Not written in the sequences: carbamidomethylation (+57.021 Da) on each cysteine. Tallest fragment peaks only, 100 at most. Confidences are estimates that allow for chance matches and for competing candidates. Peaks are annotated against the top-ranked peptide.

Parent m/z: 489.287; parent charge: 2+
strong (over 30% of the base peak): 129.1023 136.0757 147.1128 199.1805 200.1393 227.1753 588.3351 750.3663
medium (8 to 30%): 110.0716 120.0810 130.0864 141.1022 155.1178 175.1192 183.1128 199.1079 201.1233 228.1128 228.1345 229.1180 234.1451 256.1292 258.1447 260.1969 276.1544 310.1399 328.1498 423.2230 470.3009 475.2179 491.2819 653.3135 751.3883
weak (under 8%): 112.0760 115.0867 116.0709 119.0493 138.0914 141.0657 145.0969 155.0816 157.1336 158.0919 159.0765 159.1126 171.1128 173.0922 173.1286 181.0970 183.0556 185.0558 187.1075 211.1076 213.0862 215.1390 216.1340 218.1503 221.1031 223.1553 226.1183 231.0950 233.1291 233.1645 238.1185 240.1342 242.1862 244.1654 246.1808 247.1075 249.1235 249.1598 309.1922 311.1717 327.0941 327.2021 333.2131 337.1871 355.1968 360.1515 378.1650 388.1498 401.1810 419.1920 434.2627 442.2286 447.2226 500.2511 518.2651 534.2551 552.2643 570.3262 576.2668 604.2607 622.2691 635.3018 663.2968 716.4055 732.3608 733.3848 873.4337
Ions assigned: y1 = 147.1128, y2 = 234.1451, y3 = 333.2131, y4 = 434.2627, y5 = 491.2819, y6 = 588.3351, b2 = 227.1753, y1-H2O = 129.1023, y1-NH3 = 130.0864, y2-H2O = 216.1340, y6-H2O = 570.3262, y7-H2O = 733.3848, a2 = 199.1805, int(PGT-H2O) = 238.1185, int(GTV-H2O) = 240.1342, int(PGT) = 256.1292, int(GTV) = 258.1447, int(PGTV) = 355.1968, int(YPGT) = 419.1920, int(PGTVS) = 442.2286, imm Y = 136.0757
Candidate peptides:
  LLYPGTVSK | 0.99
Molecular formula: C46H76N10O13 | Calculated mass: 976.5593 Da | Intensity explained: 39% | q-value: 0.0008 | Precursor neutral mass: 976.559 Da

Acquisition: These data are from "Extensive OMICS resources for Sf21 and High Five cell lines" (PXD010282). The study covers Spodoptera frugiperda and Trichoplusia ni. Sample details: strain: Sf21; material: cells; extract: tryptic peptides, high pH reversed-phase prefractionated; method: MaxQuant Andromeda peak list, HCD FTMS. Proteolysis was carried out with trypsin. Fragments with a clear isotope pattern were recalculated as singly charged ions.